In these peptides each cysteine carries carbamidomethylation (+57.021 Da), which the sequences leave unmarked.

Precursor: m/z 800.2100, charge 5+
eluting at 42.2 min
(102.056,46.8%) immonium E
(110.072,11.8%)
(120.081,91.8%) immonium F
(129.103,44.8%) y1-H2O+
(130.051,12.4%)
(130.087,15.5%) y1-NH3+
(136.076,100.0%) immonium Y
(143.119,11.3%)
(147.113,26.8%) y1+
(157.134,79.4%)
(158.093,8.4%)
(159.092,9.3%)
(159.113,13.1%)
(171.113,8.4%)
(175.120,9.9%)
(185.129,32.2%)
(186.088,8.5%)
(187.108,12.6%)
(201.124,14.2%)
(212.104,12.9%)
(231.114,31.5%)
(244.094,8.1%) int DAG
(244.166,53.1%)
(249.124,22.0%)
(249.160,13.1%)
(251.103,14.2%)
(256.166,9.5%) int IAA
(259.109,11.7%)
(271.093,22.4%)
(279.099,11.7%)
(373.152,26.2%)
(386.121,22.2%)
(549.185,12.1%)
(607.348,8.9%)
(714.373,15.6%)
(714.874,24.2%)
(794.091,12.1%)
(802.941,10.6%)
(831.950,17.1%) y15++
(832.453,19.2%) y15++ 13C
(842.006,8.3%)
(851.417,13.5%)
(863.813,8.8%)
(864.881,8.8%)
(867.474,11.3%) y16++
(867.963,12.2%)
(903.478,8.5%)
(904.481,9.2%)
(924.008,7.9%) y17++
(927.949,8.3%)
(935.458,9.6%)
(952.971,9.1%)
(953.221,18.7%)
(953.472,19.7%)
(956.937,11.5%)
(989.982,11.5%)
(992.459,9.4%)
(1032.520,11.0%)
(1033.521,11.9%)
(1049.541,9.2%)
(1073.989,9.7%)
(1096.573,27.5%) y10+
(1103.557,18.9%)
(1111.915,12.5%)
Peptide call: [+43.0058]-AIAANEADAVTLDAGLVYDAYLAPNNLKPVVAEFYGSK [low]

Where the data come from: Species: Homo sapiens. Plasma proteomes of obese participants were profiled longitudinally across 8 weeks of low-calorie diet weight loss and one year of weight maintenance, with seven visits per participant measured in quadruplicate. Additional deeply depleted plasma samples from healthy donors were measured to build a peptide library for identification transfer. Sample details: material: blood plasma; clinical group: obesity; extract: undepleted plasma digest. The proteins underwent trypsin digestion. Fragmentation mode: HCD.